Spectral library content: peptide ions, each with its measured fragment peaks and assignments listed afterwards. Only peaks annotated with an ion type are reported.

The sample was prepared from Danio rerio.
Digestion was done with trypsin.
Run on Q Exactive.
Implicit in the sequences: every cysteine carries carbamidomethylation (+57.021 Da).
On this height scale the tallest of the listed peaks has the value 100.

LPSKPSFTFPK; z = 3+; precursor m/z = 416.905
120.081 44 imm F
129.102 100 y1-H2O
130.086 7 y1-NH3
147.113 17 y1
183.149 7 a2
211.143 4 b2
226.154 9 y2-H2O
244.165 37 y2
379.210 5 y10+++
379.542 5 y10+++ isotope
391.233 7 y3
492.281 4 y4
823.433 36 y7
951.525 4 y8
Estimated probability: 0.99

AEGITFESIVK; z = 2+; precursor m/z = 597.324
84.045 16 imm E-H2O
84.081 13 imm K-NH3
86.097 100 imm L/I
102.055 36 imm E
120.081 34 imm F
129.102 15 y1-H2O
130.086 8 y1-NH3
143.117 40 internal GI-CO
147.112 20 y1
171.113 7 internal GI
173.092 89 a2
173.128 5 internal SI-CO
185.164 10 internal IV-CO
187.071 5 internal EG
187.143 5 internal IT-CO
197.128 3 internal IT-H2O
201.086 63 b2
201.123 6 internal SI
213.159 5 internal IV
215.138 6 internal IT
221.128 8 internal TF-CO
229.154 4 y2-NH3
240.098 3 b3-H2O
246.181 15 y2
249.122 13 internal TF
254.149 6 internal GIT-H2O
258.108 60 b3
272.160 7 internal GIT
277.117 7 internal FE
346.139 4 internal FES-H2O
359.264 4 y3
364.151 3 internal FES
378.164 9 internal TFE
446.295 14 y4
465.196 9 internal TFES
575.337 13 y5
722.405 16 y6
823.452 46 y7
993.558 22 y9
Estimated probability: 0.99

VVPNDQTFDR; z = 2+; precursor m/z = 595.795
84.045 30 imm Q-NH3
88.040 10 imm D
101.071 21 imm Q
120.081 13 imm F
171.149 100 a2
175.119 69 y1
199.143 20 b2
327.129 25 internal PND
437.213 13 y3
488.208 13 y8-NH3++
496.725 46 y8++
538.261 18 y4
666.317 26 y5
895.388 58 y7
992.439 73 y8
Estimated probability: 0.99

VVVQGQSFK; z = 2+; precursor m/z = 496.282
72.082 100 imm V
84.045 6 imm Q-NH3
84.081 9 imm K-NH3
101.071 7 imm Q
120.081 48 imm F
129.102 20 y1-H2O
130.086 7 y1-NH3
147.113 9 y1
171.149 54 a2
186.087 3 internal QG
199.144 28 b2
200.141 3 internal VQ-CO
228.134 6 internal VQ
273.120 1 internal GQS
294.181 3 y2
381.212 6 y3
566.293 9 y5
677.320 6 y6-NH3
694.346 8 y6
793.419 16 y7
892.483 3 y8
Estimated probability: 0.99

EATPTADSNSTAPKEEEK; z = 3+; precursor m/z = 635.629
147.113 44 y1
171.113 47 internal TP-CO
173.092 77 a2
181.097 19 internal TP-H2O
183.076 46 b2-H2O
199.108 41 internal TP
201.086 52 b2
226.155 10 internal PK
258.144 13 y2-H2O
276.156 29 y2
284.123 30 b3-H2O
380.197 9 y6++
385.171 16 internal PTAD
387.190 9 y3-H2O
535.253 34 y15+++
613.277 12 internal PKEEE
667.805 15 y12++
703.326 16 y13++
753.845 15 y14++
759.385 100 y6
802.370 18 y15++
830.420 37 y7
931.474 28 y8
1018.503 12 y9
Estimated probability: 0.99

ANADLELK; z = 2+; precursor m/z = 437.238
84.045 2 imm E-H2O
84.081 25 imm K-NH3
86.097 84 imm L/I
87.056 10 imm N
88.040 9 imm D
102.055 6 imm E
129.102 35 y1-H2O
130.086 28 y1-NH3
147.113 62 y1
158.092 30 a2
169.061 64 b2-NH3
186.087 100 b2
187.071 2 internal AD
201.123 11 internal DL-CO
215.139 19 internal LE-CO
229.118 14 internal DL
240.097 15 b3-NH3
242.186 15 y2-H2O
243.133 32 internal LE
257.123 8 b3
260.197 82 y2
300.155 24 internal ADL
301.115 7 internal NAD
355.126 14 b4-NH3
356.217 3 internal LEL
358.160 18 internal DLE
371.228 29 y3-H2O
389.239 17 y3
414.198 2 internal NADL
429.196 22 internal ADLE
502.322 45 y4
617.350 18 y5
688.388 24 y6
Estimated probability: 0.99